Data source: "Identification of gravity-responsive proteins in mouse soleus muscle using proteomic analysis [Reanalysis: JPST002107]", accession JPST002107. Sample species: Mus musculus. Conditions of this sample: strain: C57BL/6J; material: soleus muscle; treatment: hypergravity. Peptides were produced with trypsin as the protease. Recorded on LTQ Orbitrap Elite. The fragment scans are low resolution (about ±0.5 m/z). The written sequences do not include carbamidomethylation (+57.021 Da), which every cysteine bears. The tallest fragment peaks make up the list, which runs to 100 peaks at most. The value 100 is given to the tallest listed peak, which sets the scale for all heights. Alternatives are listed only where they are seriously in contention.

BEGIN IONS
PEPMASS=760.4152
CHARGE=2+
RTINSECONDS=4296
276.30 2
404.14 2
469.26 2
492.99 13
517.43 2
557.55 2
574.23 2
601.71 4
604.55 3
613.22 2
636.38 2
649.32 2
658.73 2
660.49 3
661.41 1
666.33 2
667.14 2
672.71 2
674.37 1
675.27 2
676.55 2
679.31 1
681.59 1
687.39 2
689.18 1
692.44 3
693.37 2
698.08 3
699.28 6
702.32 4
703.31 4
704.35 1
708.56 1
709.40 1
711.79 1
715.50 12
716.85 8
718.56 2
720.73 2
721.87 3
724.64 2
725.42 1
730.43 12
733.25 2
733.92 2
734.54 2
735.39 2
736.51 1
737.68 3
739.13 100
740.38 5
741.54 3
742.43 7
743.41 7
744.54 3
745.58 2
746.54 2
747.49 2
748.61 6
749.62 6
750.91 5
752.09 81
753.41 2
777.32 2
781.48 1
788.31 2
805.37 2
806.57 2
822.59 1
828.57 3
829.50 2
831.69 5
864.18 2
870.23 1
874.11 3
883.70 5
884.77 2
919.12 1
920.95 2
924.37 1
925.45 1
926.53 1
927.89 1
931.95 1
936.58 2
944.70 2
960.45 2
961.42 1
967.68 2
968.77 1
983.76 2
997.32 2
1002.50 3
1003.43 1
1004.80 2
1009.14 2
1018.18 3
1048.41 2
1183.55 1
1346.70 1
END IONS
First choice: (carb)-YLSERIPTLQTR (good)
Elemental formula: C66H110N20O21
Calculated monoisotopic mass: 1518.8154 Da
Backbone bonds with an ion: 4 of 11
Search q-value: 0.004
Measured neutral mass: 1518.816 Da
Order not shown by the fragments: Y1-S3, P7-R12
Fragment assignments:
y8²⁺	492.99
y9²⁺	557.55
b5	692.44
b5+i	693.37
y6	715.50
y7	828.57
y7+i	829.50